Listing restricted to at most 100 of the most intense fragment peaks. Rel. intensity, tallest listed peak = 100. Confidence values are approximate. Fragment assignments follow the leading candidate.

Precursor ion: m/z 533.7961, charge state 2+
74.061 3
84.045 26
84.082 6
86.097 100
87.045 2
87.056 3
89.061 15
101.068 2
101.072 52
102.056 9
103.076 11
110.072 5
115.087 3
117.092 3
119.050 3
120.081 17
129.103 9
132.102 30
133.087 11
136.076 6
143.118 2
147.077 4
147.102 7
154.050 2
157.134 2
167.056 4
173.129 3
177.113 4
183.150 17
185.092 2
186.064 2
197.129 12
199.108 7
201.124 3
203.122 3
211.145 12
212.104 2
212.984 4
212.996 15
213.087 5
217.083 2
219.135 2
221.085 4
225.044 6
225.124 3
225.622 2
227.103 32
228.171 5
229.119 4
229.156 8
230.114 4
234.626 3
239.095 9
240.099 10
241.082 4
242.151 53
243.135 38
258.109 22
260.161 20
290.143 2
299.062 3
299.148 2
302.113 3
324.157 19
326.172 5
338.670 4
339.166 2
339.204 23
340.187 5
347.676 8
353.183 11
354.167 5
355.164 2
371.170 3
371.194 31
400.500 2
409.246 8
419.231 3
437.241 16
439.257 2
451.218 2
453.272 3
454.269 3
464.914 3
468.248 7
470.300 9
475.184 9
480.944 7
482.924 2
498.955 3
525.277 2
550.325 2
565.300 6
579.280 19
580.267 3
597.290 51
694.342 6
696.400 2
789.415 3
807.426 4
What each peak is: 132.102 is y1 | 260.161 is y2 | 470.300 is y4 | 696.400 is y6 | 258.109 is b2 | 371.194 is b3 | 468.248 is b4 | 597.290 is b5 | 694.342 is b6 | 807.426 is b7 | 242.151 is y2-H2O | 243.135 is y2-NH3 | 453.272 is y4-NH3 | 240.099 is b2-H2O | 241.082 is b2-NH3 | 353.183 is b3-H2O | 354.167 is b3-NH3 | 451.218 is b4-NH3 | 579.280 is b5-H2O | 580.267 is b5-NH3 | 789.415 is b7-H2O | 101.072 is a1 | 230.114 is a2 | 525.277 is parent-NH3(2+) | 183.150 is int IP-CO | 199.108 is int PE-CO | 211.145 is int IP | 227.103 is int PE | 324.157 is int PEP | 339.204 is int PLQ | 340.187 is int EIP | 437.241 is int IPEP | 565.300 is int PEPLQ | 84.045 is imm(E-H2O) | 86.097 is imm(L/I) | 102.056 is imm(E)
Interpretation: QEIPEPLQL - 0.99
Modified residues: none; Formula: C48H79N11O16; Calculated mass: 1065.5706 Da; Mass error: +6.6 ppm; Matched intensity: 69%; Bond coverage: 7 of 8; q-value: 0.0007; Species: Homo sapiens; Stretches of unproven order: Q1-E2

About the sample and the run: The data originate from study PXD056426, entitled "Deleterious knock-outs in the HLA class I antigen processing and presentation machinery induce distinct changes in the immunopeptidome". Sample species: Homo sapiens. Sample details: strain: HAP1; material: cultured cells; extract: HLA class I immunopeptides (W6/32 immunoprecipitation). Take into account that no protease digestion was applied to these peptides. The instrument was Q Exactive HF, and the fragmentation method was HCD.